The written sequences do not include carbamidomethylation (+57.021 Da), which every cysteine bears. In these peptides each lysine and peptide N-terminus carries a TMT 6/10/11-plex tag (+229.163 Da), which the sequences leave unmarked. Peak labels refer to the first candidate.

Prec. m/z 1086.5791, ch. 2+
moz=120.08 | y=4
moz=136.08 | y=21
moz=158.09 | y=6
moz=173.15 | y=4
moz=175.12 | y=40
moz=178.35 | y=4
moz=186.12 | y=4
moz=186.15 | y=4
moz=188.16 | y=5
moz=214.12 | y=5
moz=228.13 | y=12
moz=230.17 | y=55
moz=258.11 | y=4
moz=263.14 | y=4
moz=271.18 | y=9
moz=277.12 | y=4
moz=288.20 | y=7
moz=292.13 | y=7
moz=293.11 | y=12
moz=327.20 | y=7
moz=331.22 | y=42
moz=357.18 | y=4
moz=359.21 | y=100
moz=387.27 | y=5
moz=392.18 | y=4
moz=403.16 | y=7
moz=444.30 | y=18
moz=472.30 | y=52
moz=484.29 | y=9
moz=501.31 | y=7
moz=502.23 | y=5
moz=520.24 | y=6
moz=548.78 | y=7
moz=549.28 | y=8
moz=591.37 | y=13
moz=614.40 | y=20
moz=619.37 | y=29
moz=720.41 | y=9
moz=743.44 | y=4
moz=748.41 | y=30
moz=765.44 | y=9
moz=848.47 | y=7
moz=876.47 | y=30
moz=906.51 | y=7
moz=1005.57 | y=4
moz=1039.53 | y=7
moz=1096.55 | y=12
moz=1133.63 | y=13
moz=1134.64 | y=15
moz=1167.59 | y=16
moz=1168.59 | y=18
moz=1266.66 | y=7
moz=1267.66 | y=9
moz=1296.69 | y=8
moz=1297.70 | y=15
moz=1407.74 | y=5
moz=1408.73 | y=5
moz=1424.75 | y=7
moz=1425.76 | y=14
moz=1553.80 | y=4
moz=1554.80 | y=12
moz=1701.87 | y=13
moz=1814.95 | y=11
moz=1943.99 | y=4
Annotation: 175.12 (y_1+) | 288.20 (y_2+) | 387.27 (y_3+) | 501.31 (y_4+) | 614.40 (y_5+) | 743.44 (y_6+) | 906.51 (y_7+) | 1005.57 (y_8+) | 1133.63 (y_10+) | 1296.69 (y_11+) | 1424.75 (y_12+) | 1553.80 (y_13+) | 359.21 (b_1+) | 472.30 (b_2+) | 619.37 (b_3+) | 748.41 (b_4+) | 876.47 (b_5+) | 1039.53 (b_6+) | 1096.55 (b_7+) | 1167.59 (b_8+) | 1266.66 (b_9+) | 158.09 (y_1-NH3+) | 271.18 (y_2-NH3+) | 484.29 (y_4-NH3+) | 1407.74 (y_12-NH3+) | 331.22 (a_1+) | 444.30 (a_2+) | 591.37 (a_3+) | 720.41 (a_4+) | 848.47 (a_5+) | 186.12 (int NV-CO) | 214.12 (int NV) | 228.13 (int IN) | 258.11 (int EQ) | 263.14 (int VY) | 277.12 (int FE) | 292.13 (int QY) | 293.11 (int YE) | 327.20 (int INV) | 357.18 (int EIN) | 392.18 (int VYE) | 520.24 (int YEIN) | 120.08 (imm(F)) | 136.08 (imm(Y)) | 230.17 (cleaved tag) | 1134.64 (y_10+ 13C) | 1168.59 (b_8+ 13C) | 1267.66 (b_9+ 13C) | 1408.73 (y_12-NH3+ 13C)
Peptide call: ELFEQYGAVYEINVLR [near certain, 99%]
Modifications: only the fixed ones; Elemental formula: C98[13C]4H155N22[15N]O29; Share of listed intensity explained: 86%; Bond coverage: 15 of 15; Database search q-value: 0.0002; Neutral mass: 2171.144 Da

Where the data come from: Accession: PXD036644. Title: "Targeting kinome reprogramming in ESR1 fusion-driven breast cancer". Species in the dataset: Homo sapiens and Mus musculus. Experimental condition: material: patient-derived xenograft tumor; clinical group: ER-positive breast cancer; fraction: 05. The peptides result from digestion with trypsin. Run on LTQ Orbitrap, fragmented with HCD.